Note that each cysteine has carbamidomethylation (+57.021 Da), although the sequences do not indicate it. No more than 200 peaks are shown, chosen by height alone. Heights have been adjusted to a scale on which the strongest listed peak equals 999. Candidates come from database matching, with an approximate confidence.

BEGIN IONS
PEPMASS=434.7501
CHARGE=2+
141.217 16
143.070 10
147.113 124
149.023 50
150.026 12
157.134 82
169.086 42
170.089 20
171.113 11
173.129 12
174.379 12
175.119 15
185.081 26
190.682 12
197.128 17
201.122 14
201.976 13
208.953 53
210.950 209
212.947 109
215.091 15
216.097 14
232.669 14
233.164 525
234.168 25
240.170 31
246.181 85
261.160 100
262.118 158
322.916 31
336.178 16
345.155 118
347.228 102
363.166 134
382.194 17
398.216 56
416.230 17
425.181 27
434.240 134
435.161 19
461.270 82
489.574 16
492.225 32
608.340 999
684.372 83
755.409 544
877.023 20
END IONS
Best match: LFFNTVK
Assignment confidence: firm, 99%
Mods: none | Chemical formula: C43H65N9O10 | Calculated mass: 867.4854 Da | Share of listed intensity explained: 71% | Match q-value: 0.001 | Protein match: E3 ubiquitin-protein ligase SHPRH (Shprh, Q7TPQ3) | Residues: 1248-1254 | Organism: Mus musculus | Observed mass: 867.486 Da | Order not fixed by the main ion series: none
Marked peaks: 147.11 is y1, 246.18 is y2, 347.23 is y3, 461.27 is y4, 608.34 is y5, 755.41 is y6, 261.16 is b2, 233.16 is a2, 173.13 is TV-CO internal, 201.12 is TV internal, 216.10 is NT internal, 262.12 is FN internal, 345.16 is FNT-H2O internal, 363.17 is FNT internal, 234.17 is a2 13C

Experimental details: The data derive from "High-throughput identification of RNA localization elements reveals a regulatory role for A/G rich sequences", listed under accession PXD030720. This one is from Mus musculus. The sample: material: RNA pull-down eluate from differentiated neuronal cell lysate; extract: desthiobiotinylated RNA affinity purification. Protein cleavage by trypsin. Instrument for these spectra: Q Exactive HF. Where isotope peaks gave a fragment's charge, it was converted to its singly charged m/z.